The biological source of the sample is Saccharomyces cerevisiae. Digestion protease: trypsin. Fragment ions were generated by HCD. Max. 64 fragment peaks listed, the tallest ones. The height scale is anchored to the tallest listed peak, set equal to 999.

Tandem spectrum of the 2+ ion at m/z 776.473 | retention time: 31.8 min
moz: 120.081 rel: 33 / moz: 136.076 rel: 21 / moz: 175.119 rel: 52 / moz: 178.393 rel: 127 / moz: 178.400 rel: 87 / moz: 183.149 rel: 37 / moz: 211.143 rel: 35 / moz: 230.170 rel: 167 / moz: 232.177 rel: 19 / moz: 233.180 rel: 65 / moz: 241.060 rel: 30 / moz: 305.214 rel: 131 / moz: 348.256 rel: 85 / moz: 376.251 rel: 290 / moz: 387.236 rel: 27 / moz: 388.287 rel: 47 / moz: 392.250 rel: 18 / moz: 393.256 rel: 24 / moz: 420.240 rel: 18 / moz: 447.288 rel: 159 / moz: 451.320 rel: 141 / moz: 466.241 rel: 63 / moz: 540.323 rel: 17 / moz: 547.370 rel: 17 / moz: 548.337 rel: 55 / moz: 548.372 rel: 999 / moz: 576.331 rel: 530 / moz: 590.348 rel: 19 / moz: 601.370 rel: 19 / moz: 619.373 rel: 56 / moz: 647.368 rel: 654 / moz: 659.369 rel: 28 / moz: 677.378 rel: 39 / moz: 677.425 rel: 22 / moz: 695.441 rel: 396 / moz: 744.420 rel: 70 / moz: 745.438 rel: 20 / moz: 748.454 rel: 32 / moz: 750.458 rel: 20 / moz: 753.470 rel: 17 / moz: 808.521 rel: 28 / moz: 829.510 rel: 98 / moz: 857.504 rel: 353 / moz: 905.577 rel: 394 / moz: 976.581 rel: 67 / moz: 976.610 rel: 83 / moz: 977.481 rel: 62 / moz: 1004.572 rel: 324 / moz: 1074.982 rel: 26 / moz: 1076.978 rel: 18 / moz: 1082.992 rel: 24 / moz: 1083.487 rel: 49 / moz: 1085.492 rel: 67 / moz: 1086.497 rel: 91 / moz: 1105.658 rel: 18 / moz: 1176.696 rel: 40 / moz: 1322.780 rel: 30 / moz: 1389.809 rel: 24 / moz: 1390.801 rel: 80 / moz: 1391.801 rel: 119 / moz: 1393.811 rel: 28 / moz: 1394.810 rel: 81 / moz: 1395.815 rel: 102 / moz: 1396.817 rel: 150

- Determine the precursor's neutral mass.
  In daltons, 1550.931, from (m/z − 1.00728) × 2.

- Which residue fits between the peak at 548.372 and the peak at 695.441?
  The gap amounts to 147.069; the matching residue is phenylalanine (F) at residue mass 147.068.

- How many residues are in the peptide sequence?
  9 residues long.

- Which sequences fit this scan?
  {"(tmtpro)-AAEAPIFPK(tmtpro)": "99%"}

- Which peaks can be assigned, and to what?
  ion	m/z
immonium F	120.081
int. PI-CO	183.149
int. PI	211.143
cleaved tag	305.214
a1	348.256
b1	376.251
b2	447.288
y1	451.320
a3	548.337
y2	548.372
b3	576.331
a4	619.373
b4	647.368
y3-H2O	677.425
y3	695.441
b5	744.420
y4	808.521
a6	829.510
b6	857.504
y5	905.577
a7	976.581
y6	976.610
b7	1004.572
y7	1105.658
y8	1176.696

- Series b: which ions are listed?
  b1, b2, b3, b4, b5, b6 and b7.

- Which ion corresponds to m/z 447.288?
  m/z 447.288 represents b2, namely the first 2 residues (AA), charge 1+.